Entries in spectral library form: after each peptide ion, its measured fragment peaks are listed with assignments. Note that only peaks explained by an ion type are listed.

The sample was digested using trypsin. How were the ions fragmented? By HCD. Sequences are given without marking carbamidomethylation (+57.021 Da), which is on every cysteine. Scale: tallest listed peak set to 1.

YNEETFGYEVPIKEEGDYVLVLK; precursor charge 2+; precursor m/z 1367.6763
1) [129.102,0.27] "y1-H2O"
2) [130.086,0.13] "y1-NH3"
3) [136.076,0.41] "imm(Y)"
4) [147.113,0.25] "y1"
5) [185.165,0.11] "internal VL-CO"
6) [213.160,0.13] "internal VL"
7) [244.093,0.13] "internal NE"
8) [260.197,0.56] "y2"
9) [278.113,0.24] "b2"
10) [339.240,0.11] "internal PIK"
11) [359.265,0.43] "y3"
12) [373.135,0.15] "internal NEE"
13) [407.157,0.23] "b3"
14) [472.350,0.38] "y4"
15) [536.200,0.15] "b4"
16) [619.234,0.14] "b5-H2O"
17) [637.249,0.12] "b5"
18) [734.480,0.32] "y6"
19) [766.300,0.11] "b6-H2O"
20) [906.526,0.15] "y8"
21) [1004.398,0.12] "b8"
22) [1035.569,0.11] "y9"
23) [1116.426,0.11] "b9-NH3"
24) [1133.443,0.15] "b9"
25) [1164.613,0.11] "y10"
26) [1232.509,0.16] "b10"
27) [1292.707,0.13] "y11"
28) [1502.847,1.00] "y13"
29) [1601.916,0.16] "y14"
30) [1730.958,0.14] "y15"
Confidence: 0.99

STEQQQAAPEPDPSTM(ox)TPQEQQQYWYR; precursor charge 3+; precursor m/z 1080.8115
1) [175.119,0.39] "y1"
2) [227.103,0.20] "internal PE"
3) [257.124,0.41] "internal QQ"
4) [338.182,0.53] "y2"
5) [439.185,0.23] "internal PEPD"
6) [446.189,0.17] "b4"
7) [524.261,0.52] "y3"
8) [687.323,0.16] "y4"
9) [713.334,0.13] "y10++"
10) [773.339,0.17] "b7"
11) [826.367,0.16] "b8-H2O"
12) [827.360,0.19] "b8-NH3"
13) [844.379,0.22] "b8"
14) [943.442,0.16] "y6"
15) [971.417,0.13] "y15-NH3++"
16) [979.934,0.14] "y15++"
17) [1054.475,0.14] "y7-NH3"
18) [1071.498,0.49] "y7"
19) [1085.979,0.19] "y17++"
20) [1200.542,0.43] "y8"
21) [1425.648,1.00] "y10"
Confidence: 0.99

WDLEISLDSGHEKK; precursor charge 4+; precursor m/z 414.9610
1) [110.072,0.23] "imm(H)"
2) [129.103,0.51] "y1-H2O"
3) [130.087,0.27] "y1-NH3"
4) [147.113,0.49] "y1"
5) [159.092,0.53] "imm(W)"
6) [275.208,0.24] "y2"
7) [302.114,1.00] "b2"
8) [343.185,0.21] "y6++"
9) [358.161,0.18] "internal DLE"
10) [397.146,0.20] "internal DSGH"
11) [400.698,0.27] "y7++"
12) [411.163,0.17] "internal SGHE"
13) [544.241,0.32] "b4"
14) [598.331,0.17] "y5"
15) [685.363,0.36] "y6"
16) [800.390,0.66] "y7"
Confidence: 0.99

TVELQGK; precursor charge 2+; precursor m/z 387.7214
1) [101.072,0.11] "imm(Q)"
2) [102.056,0.09] "imm(E)"
3) [129.103,0.38] "y1-H2O"
4) [130.087,0.10] "y1-NH3"
5) [147.113,0.20] "y1"
6) [173.129,1.00] "a2"
7) [183.113,0.05] "b2-H2O"
8) [186.124,0.05] "y2-H2O"
9) [201.124,0.18] "b2"
10) [204.135,0.14] "y2"
11) [215.139,0.09] "internal EL-CO"
12) [225.124,0.06] "internal EL-H2O"
13) [243.134,0.07] "internal EL"
14) [314.182,0.08] "y3-H2O"
15) [315.166,0.15] "y3-NH3"
16) [332.193,0.09] "y3"
17) [445.278,0.08] "y4"
18) [556.310,0.12] "y5-H2O"
19) [574.321,0.28] "y5"
Confidence: 0.99